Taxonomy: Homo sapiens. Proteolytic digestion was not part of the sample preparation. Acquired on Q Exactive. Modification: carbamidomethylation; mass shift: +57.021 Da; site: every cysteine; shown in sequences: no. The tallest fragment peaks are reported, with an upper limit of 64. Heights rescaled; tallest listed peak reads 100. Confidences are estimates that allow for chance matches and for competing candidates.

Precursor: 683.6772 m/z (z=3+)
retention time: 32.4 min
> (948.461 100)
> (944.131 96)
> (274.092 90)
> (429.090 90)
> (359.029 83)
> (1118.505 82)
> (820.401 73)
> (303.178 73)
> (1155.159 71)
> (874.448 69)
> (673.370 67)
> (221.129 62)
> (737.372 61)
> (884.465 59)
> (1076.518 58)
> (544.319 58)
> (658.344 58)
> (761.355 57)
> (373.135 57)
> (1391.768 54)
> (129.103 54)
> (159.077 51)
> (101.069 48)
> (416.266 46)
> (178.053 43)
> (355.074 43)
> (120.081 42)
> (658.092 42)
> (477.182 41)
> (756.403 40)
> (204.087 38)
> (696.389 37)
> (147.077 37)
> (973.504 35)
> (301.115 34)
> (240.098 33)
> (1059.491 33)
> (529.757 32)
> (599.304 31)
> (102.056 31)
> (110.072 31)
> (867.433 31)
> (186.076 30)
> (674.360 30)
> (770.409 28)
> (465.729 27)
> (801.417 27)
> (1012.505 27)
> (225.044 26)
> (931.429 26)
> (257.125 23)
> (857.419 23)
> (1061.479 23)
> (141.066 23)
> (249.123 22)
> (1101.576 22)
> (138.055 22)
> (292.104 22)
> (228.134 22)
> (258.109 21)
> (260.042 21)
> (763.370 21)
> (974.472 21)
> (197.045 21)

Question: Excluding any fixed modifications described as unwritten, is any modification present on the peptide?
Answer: Yes. The peptide carries the following: oxidation on M12.

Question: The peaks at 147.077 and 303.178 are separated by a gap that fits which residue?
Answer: The separation is 156.101, consistent with arginine (R) at residue mass 156.101.

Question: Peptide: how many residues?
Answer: It contains 17 residues.

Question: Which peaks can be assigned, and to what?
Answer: imm(E) = 102.06; imm(F) = 120.08; y1 = 147.08; a2 = 159.08; b3 = 301.12; y2 = 303.18; y3 = 416.27; y7-H2O++ = 465.73; y8-H2O++ = 529.76; y4 = 544.32; y5 = 673.37; y6-CH4SO = 756.40; b7 = 761.36; y13++ = 801.42; y6 = 820.40; b8-NH3 = 857.42; b8 = 874.45; y7-CH4SO = 884.47; y7-NH3 = 931.43; y7 = 948.46; b9 = 973.50; y8-NH3 = 1059.49; y8 = 1076.52; b10 = 1101.58

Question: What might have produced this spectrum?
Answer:
1) GENFNKALVQQM[Oxidation]EQLRQ (secure, 99%)

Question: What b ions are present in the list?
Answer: b3, b7, b8, b9 and b10.

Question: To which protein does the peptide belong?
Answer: Apolipoprotein A-IV (APOA4, P06727), residues 311 to 327.